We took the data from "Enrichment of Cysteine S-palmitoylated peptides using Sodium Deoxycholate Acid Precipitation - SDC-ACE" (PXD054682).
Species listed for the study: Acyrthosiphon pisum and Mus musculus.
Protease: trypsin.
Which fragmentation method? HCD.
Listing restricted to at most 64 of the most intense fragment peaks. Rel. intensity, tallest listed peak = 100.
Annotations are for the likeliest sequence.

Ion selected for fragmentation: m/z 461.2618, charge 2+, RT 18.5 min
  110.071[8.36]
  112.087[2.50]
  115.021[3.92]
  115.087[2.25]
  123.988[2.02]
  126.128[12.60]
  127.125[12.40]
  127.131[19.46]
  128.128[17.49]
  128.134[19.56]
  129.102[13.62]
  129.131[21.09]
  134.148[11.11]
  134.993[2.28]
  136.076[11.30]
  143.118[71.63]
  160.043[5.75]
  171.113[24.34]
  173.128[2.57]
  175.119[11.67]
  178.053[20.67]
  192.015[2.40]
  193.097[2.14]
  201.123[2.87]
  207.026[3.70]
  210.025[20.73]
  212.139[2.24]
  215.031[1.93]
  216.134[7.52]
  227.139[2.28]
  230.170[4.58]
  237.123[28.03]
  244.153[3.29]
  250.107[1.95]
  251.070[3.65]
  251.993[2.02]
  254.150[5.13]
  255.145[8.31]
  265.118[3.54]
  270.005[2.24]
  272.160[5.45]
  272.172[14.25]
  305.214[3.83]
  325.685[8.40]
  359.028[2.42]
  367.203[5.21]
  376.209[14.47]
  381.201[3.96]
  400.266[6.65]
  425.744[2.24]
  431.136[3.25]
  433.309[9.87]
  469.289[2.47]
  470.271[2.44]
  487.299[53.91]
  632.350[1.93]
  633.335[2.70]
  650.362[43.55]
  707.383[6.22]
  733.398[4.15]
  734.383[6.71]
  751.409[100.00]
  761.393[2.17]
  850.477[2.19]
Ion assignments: 175.12: y1 +R; 272.17: y2 +P; 400.27: y3 +K; 487.30: y4 +S; 244.15: y4^2+; 751.41: y6 +TY; 376.21: y6^2+; 850.48: y7 +V; 425.74: y7^2+; 171.11: b2 +AV; 272.16: b3 +T; 255.15: y2-17; 469.29: y4-18; 470.27: y4-17; 733.40: y6-18; 734.38: y6-17; 367.20: y6-18^2+; 254.15: b3-18; 143.12: a2; 173.13: internal VT-28; 201.12: internal VT; 216.13: internal SK; 237.12: internal TY-28; 265.12: internal TY; 112.09: R-17 immonium; 136.08: Y immonium
Assignment: AVTYSKPR
Posterior probability: 99%
Runners-up: nothing close
Modifications: none | Elemental formula: C41H68N12O12 | Monoisotopic mass: 920.5080 Da | Precursor error: +1.2 ppm | Share of listed intensity explained: 56% | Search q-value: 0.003 | Precursor neutral mass: 920.509 Da | Specificity: one end was not made by the enzyme